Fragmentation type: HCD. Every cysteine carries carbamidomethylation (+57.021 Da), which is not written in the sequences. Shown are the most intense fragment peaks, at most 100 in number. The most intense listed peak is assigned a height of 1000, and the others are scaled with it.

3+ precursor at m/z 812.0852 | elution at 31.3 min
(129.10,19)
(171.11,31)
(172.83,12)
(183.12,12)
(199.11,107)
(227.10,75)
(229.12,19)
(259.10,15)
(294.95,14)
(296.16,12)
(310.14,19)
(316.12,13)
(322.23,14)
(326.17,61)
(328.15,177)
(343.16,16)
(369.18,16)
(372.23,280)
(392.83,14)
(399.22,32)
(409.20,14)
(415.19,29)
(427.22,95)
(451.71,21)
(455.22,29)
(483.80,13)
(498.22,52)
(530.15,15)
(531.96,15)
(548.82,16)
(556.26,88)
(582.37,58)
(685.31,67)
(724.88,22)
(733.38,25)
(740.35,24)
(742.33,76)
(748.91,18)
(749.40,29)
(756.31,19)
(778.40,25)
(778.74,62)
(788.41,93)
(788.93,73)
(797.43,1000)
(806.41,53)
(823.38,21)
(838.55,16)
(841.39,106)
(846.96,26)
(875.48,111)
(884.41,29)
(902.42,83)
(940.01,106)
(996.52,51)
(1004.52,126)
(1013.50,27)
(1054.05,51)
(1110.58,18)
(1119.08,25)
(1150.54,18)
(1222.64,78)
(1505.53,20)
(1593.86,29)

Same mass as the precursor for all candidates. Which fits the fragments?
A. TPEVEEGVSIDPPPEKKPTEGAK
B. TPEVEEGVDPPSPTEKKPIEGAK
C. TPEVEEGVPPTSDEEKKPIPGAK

Answer: C

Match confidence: confident
Fragment assignments:
y15 2+ 797.43
y4 372.23
b3 328.15
y19 2+ 1004.52
y17 2+ 875.48
b2 199.11
b8 841.39
y18 2+ 940.01
b4 427.22
y15-H2O 2+ 788.41
b5 556.26
b7 742.33
internal PE 227.10
y15-NH3 2+ 788.93
b6 685.31
internal PEV 326.17
y6 582.37
p-NH3 3+ 806.41
internal PPTSD 498.22
y20 2+ 1054.05
a4 399.22
a2 171.11
internal PEVE 455.22
internal VEEG 415.19
y15 1593.86
y14 2+ isotope 749.40
y16 2+ 846.96
b8-H2O 823.38
b3-H2O 310.14
internal EV 229.12
y1-H2O 129.10
y14 2+ 748.91
y10 2+ 548.82
y8 838.55
internal EE 259.10
b4-H2O 409.20
internal EEG 316.12
internal PPT 296.16